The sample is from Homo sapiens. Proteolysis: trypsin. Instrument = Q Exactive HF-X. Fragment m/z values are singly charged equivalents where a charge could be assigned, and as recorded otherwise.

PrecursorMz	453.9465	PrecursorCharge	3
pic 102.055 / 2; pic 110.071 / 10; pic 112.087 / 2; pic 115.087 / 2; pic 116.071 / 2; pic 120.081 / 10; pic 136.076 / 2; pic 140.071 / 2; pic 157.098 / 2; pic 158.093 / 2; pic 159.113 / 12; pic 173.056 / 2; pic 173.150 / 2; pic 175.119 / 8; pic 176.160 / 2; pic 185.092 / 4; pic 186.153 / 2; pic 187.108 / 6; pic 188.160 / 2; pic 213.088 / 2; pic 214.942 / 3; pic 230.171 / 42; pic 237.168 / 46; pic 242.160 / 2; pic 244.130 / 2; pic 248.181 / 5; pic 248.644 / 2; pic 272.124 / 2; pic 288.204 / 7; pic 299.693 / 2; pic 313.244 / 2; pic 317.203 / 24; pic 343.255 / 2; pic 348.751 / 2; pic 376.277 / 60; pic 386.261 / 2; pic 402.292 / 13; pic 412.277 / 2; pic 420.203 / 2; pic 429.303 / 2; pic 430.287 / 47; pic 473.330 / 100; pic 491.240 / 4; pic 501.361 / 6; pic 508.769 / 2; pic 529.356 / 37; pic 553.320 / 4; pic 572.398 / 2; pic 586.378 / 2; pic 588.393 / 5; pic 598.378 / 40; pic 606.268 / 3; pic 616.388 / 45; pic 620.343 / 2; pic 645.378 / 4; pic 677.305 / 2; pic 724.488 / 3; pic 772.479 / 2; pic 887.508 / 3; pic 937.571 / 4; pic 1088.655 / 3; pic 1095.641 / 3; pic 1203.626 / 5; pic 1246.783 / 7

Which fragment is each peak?
376.28 y1
473.33 y2
237.17 y2²⁺
645.38 y4
317.20 b1
430.29 b2
529.36 b3
616.39 b4
772.48 b6
887.51 b7
412.28 b2-H2O
598.38 b4-H2O
402.29 a2
501.36 a3
588.39 a4
157.10 int(VG)
159.11 int(VS-CO)
173.06 int(GD)
185.09 int(DP-CO)
187.11 int(VS)
213.09 int(DP)
244.13 int(SVG)
272.12 int(VGD)
230.17 cleaved tag

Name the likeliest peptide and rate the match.
[TMT6plex]-SIVSVGDPK[TMT6plex]
Match confidence: 99%
Next best: none in contention

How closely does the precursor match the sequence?
We calculate m/z 453.9464, so the error is +0.1 ppm.

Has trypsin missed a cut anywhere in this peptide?
Zero.

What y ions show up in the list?
y1, y2 and y4.